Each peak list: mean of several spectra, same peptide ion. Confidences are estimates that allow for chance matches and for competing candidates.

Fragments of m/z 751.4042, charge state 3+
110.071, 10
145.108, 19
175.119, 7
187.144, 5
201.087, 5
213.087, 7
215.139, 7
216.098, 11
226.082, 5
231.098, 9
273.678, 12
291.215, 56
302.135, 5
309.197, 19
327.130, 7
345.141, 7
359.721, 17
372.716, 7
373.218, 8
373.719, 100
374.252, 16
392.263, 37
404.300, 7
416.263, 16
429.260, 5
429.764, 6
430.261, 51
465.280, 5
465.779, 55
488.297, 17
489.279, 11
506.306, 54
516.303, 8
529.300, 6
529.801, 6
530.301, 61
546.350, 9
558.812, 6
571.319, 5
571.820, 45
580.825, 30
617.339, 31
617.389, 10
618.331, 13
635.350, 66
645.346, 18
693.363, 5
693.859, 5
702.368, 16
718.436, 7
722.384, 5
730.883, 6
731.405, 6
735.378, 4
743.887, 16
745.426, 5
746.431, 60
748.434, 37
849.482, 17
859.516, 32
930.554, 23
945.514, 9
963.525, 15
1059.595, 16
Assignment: (+144.10)-K(+144.10)EAEIAETENTLENTK(+144.10)
ID confidence: 99%
Modifications: an iTRAQ 4-plex tag on the N-terminus, an iTRAQ 4-plex tag on K1 and an iTRAQ 4-plex tag on K16
Formula: C87[13C]9H162N23[15N]3O35
Theoretical neutral mass: 2251.1909 Da
Source protein: Merozoite surface protein 1 (MSP1, Q8I0U8)
Location: 1117-1132
Taxon: Plasmodium falciparum
Annotated peaks:
ion	m/z
cleaved tag	145.108
TL-CO internal	187.144
EA internal	201.087
ET-H2O internal	213.087
TL internal	215.139
NT internal	216.098
ET internal	231.098
b2++	273.678
y1	291.215
AET internal	302.135
b3++	309.197
TEN-H2O internal	327.130
TEN internal	345.141
b4++	373.719
y2-H2O	374.252
y2	392.263
b5++	430.261
b6++	465.779
y3-H2O	488.297
y3-NH3	489.279
y3	506.306
b7++	530.301
b2	546.350
b8-H2O++	571.820
b8++	580.825
y4-H2O	617.339
b3	617.389
y4	635.350
b9++	645.346
b10-H2O++	693.363
b10-NH3++	693.859
b10++	702.368
a4	718.436
y5-NH3	731.405
b11-H2O++	743.887
b4	746.431
y5	748.434
y6	849.482
b5	859.516
b6	930.554
y7-H2O	945.514
y7	963.525
b7	1059.595

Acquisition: Origin (species): Plasmodium falciparum. How were the ions fragmented? By HCD.